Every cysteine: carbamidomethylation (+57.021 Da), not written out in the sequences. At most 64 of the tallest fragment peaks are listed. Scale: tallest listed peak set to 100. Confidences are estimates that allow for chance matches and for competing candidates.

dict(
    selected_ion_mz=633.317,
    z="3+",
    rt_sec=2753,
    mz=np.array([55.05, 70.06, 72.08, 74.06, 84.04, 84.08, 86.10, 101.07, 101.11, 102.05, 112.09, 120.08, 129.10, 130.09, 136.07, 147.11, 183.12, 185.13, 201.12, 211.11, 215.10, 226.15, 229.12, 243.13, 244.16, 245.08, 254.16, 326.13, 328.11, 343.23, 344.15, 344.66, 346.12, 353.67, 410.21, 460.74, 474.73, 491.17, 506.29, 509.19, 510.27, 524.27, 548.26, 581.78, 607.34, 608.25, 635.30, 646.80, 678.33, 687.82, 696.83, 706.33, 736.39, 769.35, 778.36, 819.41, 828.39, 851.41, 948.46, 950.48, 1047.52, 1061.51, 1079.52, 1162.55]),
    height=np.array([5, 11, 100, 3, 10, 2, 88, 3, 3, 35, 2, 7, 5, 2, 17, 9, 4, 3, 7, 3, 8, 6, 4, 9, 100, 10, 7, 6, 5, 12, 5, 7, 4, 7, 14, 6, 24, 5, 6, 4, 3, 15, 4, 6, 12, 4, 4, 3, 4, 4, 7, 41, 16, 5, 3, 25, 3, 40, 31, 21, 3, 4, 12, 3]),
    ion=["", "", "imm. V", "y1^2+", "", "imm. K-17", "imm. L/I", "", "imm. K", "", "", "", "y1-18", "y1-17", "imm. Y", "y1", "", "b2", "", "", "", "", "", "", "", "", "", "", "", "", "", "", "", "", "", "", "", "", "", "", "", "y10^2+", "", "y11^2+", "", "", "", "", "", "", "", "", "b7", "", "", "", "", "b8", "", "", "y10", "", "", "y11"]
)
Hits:
  LAVTSYTDIADLMDAGNK, 0.50

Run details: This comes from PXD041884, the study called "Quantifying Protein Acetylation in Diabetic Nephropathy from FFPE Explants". The material is from Homo sapiens. Sample details: material: kidney explant tissue (formalin-fixed paraffin-embedded); clinical group: non-diabetic control. Digestion enzyme: trypsin. Acquisition details: instrument 6550 iFunnel Q-TOF LC/MS, fragmentation CID.